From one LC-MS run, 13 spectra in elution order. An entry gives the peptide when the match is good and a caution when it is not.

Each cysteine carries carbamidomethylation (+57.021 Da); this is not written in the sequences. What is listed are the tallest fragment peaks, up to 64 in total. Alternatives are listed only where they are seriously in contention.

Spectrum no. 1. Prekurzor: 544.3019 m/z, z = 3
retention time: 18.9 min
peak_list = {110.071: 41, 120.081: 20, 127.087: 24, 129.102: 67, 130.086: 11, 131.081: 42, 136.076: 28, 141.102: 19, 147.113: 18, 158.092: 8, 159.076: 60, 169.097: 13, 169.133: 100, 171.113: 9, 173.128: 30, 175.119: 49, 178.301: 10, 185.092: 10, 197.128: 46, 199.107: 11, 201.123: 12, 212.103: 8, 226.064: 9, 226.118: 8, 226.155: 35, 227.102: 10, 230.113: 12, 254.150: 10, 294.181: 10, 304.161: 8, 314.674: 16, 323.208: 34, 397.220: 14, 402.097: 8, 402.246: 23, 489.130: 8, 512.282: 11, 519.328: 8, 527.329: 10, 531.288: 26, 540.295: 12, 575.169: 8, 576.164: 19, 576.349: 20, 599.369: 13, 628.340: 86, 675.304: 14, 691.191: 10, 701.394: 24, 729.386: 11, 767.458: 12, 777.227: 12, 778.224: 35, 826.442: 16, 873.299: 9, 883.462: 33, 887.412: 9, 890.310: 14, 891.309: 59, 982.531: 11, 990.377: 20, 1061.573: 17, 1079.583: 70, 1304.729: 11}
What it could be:
  SAAPPKPVGPTPEVQR	confident, 99%
PTMs: none
Fragment annotation:
a2	131.081
y1-17	158.092
b2	159.076
y1	175.119
b3-18	212.103
b3	230.113
PVG internal	254.150
y5^2	314.674
PPK internal	323.208
y3	402.246
PPKPV internal	519.328
y4	531.288
y10^2	540.295
PPKPVG internal	576.349
y5	628.340
y13^2	701.394
y6	729.386
y7	826.442
y8	883.462
y9	982.531
y10-18	1061.573
y10	1079.583
y12	1304.729

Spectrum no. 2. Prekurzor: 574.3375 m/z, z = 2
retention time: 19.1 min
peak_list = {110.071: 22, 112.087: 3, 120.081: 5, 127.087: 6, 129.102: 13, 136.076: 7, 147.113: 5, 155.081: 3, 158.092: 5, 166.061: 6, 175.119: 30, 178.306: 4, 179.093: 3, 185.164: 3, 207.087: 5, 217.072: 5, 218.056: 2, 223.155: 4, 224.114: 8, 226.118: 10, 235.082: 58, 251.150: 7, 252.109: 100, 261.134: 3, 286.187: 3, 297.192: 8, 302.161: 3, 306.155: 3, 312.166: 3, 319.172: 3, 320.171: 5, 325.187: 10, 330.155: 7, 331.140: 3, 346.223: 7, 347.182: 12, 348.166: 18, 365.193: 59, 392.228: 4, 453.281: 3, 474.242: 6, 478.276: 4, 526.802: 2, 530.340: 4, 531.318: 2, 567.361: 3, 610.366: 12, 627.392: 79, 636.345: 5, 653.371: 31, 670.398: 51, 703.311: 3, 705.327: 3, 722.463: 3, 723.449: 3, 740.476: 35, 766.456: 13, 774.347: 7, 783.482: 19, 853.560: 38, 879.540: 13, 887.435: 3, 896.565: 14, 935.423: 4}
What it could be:
  GHGLIKVNGRP	doubtful, 20%
  GGHLIKVNGRP	doubtful, 10%
Fragment annotation for the leading candidate:
imm. H	110.071
imm. R-17	112.087
a3	224.114
b3	252.109
y3-17	312.166
b4-18	347.182
b4	365.193
b5	478.276
y6-17	653.371
y6	670.398
y7-17	766.456
y7	783.482
y8-17	879.540
y8	896.565

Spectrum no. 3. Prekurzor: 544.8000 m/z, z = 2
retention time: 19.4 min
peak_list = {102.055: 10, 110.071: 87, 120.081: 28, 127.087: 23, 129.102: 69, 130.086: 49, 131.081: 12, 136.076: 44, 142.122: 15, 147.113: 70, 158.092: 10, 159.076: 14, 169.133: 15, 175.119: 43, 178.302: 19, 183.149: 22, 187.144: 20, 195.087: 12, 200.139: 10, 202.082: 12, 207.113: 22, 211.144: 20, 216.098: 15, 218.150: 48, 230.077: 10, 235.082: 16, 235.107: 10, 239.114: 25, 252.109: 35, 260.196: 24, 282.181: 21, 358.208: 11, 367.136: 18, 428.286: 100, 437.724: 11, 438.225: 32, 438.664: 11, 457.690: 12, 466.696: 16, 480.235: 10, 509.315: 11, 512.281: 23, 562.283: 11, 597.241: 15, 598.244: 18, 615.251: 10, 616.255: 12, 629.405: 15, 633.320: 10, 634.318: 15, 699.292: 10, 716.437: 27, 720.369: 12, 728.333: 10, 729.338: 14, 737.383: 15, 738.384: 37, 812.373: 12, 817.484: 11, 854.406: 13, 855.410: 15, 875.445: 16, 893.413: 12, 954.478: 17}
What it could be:
  ASNTSSIPIAK	leaning, 65%
Fragment annotation:
y1-18	129.102
y1-17	130.086
a2	131.081
y1	147.113
b2	159.076
y2-18	200.139
y2	218.150
PIA internal	282.181
y4	428.286

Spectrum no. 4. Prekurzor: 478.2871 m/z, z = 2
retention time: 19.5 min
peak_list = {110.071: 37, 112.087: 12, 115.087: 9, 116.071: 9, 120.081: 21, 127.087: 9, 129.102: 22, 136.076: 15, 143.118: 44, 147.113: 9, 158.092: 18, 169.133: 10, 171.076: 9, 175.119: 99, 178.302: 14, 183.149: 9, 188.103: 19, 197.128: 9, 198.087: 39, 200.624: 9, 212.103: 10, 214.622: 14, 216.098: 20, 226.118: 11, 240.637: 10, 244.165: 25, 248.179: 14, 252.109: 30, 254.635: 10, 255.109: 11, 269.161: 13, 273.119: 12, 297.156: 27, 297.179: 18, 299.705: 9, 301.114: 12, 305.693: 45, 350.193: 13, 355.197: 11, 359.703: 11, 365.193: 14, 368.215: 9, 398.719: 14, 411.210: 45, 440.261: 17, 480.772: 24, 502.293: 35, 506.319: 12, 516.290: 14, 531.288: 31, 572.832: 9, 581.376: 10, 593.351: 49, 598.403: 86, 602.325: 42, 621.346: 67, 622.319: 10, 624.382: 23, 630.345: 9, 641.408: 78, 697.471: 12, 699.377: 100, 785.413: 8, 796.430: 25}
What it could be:
  NTVPVK(carb)VR	tentative, 40%
Fragment annotation:
imm. R-17	112.087
y1-17	158.092
y1	175.119
a2	188.103
b2-18	198.087
b2	216.098
b3-18	297.156
y5-17	624.382
y5	641.408

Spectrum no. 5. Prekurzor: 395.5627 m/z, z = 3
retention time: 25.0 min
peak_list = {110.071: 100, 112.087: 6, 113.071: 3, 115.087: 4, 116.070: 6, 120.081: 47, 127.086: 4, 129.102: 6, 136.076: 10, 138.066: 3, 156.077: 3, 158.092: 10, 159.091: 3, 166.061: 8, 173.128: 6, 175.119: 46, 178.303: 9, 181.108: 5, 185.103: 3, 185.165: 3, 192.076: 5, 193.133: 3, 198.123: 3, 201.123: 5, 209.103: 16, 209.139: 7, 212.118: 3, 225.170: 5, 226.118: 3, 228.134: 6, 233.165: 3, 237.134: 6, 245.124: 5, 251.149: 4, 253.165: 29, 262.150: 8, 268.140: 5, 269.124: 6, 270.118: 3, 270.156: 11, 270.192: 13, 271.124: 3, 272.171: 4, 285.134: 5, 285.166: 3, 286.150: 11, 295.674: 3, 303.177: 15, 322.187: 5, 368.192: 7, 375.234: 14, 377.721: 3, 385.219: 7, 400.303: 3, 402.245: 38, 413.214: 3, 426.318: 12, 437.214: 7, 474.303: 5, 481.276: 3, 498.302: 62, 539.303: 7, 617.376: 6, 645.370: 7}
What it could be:
  IRIDFHVQR picked at isotope +1	confident, 99%
PTMs: none
Fragment annotation:
imm. H	110.071
imm. R-17	112.087
imm. F	120.081
b2-17^2	127.086
y1-17	158.092
y1	175.119
HV-28 internal	209.139
VQ internal	228.134
HV internal	237.134
b2-17	253.165
y4^2	270.156
b2	270.192
FH internal	285.134
y2-18	285.166
y2-17	286.150
y2	303.177
y3-17	385.219
y3	402.245
b4-17	481.276
b4	498.302
y4	539.303
a5	617.376
b5	645.370

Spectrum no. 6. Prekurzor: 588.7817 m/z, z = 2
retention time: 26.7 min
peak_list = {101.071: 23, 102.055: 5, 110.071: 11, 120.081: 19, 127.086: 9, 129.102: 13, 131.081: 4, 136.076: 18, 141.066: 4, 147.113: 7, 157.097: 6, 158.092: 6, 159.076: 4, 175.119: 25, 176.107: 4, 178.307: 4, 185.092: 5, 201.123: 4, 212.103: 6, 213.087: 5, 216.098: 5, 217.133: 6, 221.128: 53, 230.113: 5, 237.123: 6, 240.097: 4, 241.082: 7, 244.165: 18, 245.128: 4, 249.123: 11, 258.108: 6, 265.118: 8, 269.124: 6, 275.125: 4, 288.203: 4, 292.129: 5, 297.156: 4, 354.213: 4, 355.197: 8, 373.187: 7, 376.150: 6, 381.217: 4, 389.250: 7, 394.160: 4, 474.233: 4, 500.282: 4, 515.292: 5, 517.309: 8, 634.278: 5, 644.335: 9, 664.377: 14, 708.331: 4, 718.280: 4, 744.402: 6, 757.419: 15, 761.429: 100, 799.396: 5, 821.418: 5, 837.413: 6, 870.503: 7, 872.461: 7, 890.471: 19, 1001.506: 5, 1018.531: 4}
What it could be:
  TFEYTYQPK	leaning, 65%
Fragment annotation:
imm. Q	101.071
imm. E	102.055
imm. F	120.081
y1-18	129.102
imm. Y	136.076
y1	147.113
a2	221.128
y2	244.165
b2	249.123
y3-18	354.213
y3-17	355.197
EYT-18 internal	376.150
EYT internal	394.160
y6	799.396

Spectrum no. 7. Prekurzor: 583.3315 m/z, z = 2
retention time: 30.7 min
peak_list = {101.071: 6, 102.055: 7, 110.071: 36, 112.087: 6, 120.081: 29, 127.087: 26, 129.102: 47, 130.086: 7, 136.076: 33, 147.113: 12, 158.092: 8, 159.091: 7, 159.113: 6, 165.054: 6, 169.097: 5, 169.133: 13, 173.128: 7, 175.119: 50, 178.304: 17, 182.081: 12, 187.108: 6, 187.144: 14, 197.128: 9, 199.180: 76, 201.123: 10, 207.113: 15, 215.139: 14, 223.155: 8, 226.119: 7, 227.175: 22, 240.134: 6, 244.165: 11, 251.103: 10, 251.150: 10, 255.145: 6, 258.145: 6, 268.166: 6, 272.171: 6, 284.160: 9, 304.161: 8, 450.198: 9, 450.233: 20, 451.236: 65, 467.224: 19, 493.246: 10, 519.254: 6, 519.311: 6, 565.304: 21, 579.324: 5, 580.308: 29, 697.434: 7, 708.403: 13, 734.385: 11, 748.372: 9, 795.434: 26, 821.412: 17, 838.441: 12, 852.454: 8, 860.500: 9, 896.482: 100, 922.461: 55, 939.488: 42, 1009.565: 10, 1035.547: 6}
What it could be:
  IITSK(carb)LYER	tentative, 45%
  (carb)-IITSKLYER	doubtful, 10%
Fragment annotation for the leading candidate:
imm. E	102.055
imm. R-17	112.087
imm. Y	136.076
y1-17	158.092
y1	175.119
a2	199.180
b2	227.175
y2	304.161
y3-17	450.198
y3	467.224
y4	580.308
y5-17	734.385
y6-17	821.412
y6	838.441
y7-17	922.461
y7	939.488
y8-17	1035.547

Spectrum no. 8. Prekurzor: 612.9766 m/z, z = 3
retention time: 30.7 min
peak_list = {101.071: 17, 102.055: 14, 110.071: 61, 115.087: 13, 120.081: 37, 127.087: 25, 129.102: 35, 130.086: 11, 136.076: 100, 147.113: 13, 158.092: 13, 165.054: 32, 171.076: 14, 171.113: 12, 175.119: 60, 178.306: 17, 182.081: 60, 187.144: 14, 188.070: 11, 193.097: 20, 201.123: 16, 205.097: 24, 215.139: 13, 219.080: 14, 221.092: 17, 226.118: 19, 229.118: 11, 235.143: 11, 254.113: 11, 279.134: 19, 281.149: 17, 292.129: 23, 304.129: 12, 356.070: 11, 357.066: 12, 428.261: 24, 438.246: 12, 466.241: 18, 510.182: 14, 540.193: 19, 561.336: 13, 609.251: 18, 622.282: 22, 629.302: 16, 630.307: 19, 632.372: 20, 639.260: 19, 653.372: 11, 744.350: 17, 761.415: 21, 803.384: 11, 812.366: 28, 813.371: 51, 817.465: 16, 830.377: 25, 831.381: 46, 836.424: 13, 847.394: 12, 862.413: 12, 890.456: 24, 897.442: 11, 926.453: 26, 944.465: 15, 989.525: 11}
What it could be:
  KYGADSPQVEEASSVLR picked at isotope +1	fairly confident, 90%
PTMs: none
Fragment annotation:
imm. Q	101.071
imm. E	102.055
imm. Y	136.076
y1-17	158.092
y1	175.119
YGA internal	292.129
y5	561.336
b6	622.282
y6	632.372
y7	761.415
b8	847.394
y8	890.456
y9	989.525

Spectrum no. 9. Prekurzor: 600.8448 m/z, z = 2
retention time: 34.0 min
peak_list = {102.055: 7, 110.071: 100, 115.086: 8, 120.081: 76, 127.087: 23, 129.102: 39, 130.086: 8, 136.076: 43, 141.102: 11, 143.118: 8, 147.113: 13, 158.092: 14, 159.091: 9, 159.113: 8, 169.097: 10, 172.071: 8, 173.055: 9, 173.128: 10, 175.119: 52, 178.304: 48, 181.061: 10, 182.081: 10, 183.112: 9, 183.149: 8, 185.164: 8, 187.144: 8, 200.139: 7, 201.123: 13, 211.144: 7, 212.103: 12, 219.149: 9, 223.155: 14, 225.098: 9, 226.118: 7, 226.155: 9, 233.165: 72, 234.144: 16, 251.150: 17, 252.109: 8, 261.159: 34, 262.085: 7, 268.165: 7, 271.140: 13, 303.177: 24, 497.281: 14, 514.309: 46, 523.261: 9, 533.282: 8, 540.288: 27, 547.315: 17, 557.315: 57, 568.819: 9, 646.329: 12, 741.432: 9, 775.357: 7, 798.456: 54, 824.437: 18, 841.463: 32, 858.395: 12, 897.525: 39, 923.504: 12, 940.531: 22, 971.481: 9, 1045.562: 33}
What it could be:
  LFVGNIPK(carb)NR	fairly confident, 85%
PTMs: carbamylation on K8
Fragment annotation:
imm. F	120.081
y1-17	158.092
y1	175.119
a2	233.165
b2	261.159
VGN internal	271.140
y4-17	540.288
y4	557.315
b7	741.432
y7-17	824.437
y7	841.463
y8-17	923.504
y8	940.531

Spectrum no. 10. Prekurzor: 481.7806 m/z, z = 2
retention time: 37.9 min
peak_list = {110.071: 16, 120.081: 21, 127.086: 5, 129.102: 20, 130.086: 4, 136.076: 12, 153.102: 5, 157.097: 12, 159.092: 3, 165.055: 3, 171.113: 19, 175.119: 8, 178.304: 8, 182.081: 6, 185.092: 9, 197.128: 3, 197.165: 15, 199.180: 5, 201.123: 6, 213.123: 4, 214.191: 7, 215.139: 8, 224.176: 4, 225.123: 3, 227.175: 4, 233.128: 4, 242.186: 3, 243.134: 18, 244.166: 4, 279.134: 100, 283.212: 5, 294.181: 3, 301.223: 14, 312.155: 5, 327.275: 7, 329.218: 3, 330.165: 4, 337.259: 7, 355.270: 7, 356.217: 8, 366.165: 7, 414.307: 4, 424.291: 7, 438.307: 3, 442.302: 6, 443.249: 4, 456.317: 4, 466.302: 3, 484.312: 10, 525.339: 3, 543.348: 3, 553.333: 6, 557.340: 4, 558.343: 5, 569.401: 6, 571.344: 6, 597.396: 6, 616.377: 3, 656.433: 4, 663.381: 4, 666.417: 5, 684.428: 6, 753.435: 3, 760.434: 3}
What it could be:
  KIIEISPY	confident, 99%
PTMs: none
Fragment annotation:
imm. Y	136.076
y1	182.081
a2	214.191
b2-18	224.176
b2	242.186
y2	279.134
EIS-18 internal	312.155
a3	327.275
EIS internal	330.165
b3-18	337.259
b3	355.270
IIE internal	356.217
y3	366.165
IEIS internal	443.249
a4	456.317
b4-18	466.302
b4	484.312
a5	569.401
b5	597.396
a6	656.433
b6-18	666.417
b6	684.428

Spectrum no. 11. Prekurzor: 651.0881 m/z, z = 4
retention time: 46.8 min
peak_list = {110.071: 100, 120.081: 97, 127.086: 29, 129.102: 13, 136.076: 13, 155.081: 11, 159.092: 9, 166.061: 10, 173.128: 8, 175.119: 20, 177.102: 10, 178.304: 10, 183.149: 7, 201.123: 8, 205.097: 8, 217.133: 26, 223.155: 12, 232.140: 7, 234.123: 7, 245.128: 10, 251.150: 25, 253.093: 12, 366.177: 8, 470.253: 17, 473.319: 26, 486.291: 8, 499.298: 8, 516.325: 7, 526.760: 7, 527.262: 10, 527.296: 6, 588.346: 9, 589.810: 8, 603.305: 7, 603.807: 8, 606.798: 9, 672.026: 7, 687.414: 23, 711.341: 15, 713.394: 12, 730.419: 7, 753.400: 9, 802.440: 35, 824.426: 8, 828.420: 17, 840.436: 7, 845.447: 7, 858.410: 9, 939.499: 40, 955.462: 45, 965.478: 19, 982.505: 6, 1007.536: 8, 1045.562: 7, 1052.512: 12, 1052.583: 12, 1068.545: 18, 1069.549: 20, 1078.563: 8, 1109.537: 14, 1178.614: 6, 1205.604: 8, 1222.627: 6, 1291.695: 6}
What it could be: no reliable match

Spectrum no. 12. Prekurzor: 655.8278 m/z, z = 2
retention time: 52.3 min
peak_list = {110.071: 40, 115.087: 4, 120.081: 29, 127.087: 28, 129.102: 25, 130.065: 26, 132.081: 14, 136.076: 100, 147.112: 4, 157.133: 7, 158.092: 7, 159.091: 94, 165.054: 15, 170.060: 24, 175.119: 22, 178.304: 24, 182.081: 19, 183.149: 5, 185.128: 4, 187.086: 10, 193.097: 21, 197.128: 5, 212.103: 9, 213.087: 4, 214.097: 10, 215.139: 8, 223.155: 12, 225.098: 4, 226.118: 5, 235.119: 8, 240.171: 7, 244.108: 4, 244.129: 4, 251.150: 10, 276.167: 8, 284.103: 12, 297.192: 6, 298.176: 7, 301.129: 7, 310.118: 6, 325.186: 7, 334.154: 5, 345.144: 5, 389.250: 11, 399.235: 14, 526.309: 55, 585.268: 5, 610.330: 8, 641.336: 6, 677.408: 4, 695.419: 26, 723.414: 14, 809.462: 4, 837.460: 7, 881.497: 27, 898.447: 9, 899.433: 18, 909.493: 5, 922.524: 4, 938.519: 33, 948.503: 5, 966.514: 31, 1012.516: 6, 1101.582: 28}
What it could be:
  ELRPGGLWGYY	fairly confident, 85%
PTMs: none
Fragment annotation:
imm. Y	136.076
imm. W	159.091
y1	182.081
PGG internal	212.103
a2	215.139
PGGL internal	325.186
y2	345.144
b3	399.235
b6	610.330
a7	695.419
b7	723.414
a8	881.497
b8	909.493
a9	938.519
b9-18	948.503
b9	966.514

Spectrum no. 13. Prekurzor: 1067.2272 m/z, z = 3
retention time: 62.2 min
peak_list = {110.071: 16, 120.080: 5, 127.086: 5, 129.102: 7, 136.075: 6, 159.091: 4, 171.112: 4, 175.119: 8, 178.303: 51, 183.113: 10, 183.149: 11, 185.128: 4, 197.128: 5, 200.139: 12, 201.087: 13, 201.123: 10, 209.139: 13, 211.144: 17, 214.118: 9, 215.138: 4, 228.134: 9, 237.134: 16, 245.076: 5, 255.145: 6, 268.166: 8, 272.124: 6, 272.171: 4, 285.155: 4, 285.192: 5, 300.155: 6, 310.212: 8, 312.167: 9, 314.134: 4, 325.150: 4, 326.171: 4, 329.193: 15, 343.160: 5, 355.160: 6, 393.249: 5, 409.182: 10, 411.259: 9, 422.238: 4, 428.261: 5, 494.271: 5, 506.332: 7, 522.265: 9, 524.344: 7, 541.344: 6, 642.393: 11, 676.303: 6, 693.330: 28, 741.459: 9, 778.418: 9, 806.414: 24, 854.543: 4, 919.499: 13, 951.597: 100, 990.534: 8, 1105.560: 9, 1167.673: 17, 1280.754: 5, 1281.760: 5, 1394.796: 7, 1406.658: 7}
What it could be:
  HVGDLGNILADEN(deam)GVAEVNITDPLVTLVGPR picked at isotope +1	fairly confident, 90%
PTMs: deamidation on N13
Fragment annotation:
imm. H	110.071
LG internal	171.112
y1	175.119
VT-18 internal	183.113
PL-28 internal	183.149
LA internal	185.128
IT-18 internal	197.128
NI-28 internal	200.139
AE internal	201.087
VT internal	201.123
a2	209.139
PL internal	211.144
VN internal	214.118
IT internal	215.138
NI internal	228.134
b2	237.134
DE internal	245.076
y2-17	255.145
VGD internal	272.124
y2	272.171
LGN internal	285.155
LAD internal	300.155
PLV internal	310.212
y3-17	312.167
TDP internal	314.134
EVN-18 internal	325.150
DPL internal	326.171
y3	329.193
EVN internal	343.160
b4	409.182
PLVT internal	411.259
y4	428.261
a5	494.271
b5	522.265
PLVTL internal	524.344
y5	541.344
y6	642.393
b7-17	676.303
b7	693.330
y7	741.459
a8	778.418
b8	806.414
y8	854.543
b9	919.499
y9	951.597
b10	990.534
b11	1105.560
y11	1167.673
y12	1280.754
y12 isotope	1281.760
y13	1394.796
b14	1406.658

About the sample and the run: Taxon: Scylla paramamosain. Gill proteins extracted with 8 M urea and sonication, cleaned up, separated by SDS-PAGE in five fractions, in-gel trypsin digestion, fractions pooled; C18 nanoLC with 194 min gradient on Orbitrap Fusion Lumos, DDA HCD; MaxQuant LFQ. Protease used: trypsin. Measured on Orbitrap Fusion Lumos (HCD).